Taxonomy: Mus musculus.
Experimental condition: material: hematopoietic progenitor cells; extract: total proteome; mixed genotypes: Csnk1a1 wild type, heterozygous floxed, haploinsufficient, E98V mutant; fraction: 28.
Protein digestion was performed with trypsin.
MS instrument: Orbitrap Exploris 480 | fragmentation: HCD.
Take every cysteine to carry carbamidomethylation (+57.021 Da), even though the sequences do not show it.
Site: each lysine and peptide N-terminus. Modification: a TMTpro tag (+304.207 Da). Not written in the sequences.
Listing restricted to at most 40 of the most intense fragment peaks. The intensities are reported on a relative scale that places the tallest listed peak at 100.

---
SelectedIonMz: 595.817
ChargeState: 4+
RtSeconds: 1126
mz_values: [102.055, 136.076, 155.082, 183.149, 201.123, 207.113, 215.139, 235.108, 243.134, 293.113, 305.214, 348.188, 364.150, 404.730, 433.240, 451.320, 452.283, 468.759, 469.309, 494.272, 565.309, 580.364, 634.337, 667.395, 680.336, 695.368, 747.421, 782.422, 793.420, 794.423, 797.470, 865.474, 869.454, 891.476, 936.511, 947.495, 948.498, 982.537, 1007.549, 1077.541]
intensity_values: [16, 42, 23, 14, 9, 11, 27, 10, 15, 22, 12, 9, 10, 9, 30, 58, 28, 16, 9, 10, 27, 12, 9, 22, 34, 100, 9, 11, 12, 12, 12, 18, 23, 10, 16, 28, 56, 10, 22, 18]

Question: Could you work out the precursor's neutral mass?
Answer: That works out to 2379.239 Da: (m/z − 1.00728) × 4.

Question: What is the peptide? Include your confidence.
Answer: FQDLGAAYEVLSDSEK
Estimated confidence: very high

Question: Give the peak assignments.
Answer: Imm-E = 102.055, Imm-Y = 136.076, int(LS) = 201.123, int(AY-CO) = 207.113, int(AY) = 235.108, int(YE) = 293.113, intact tag = 305.214, int(AYE) = 364.150, y1+ = 451.320, b1+ = 452.283, y2+ = 580.364, y3+ = 667.395, b3+ = 695.368, y4+ = 782.422, b5+ = 865.474, y5+ = 869.454, b6+ = 936.511, y6+ = 982.537, b7+ = 1007.549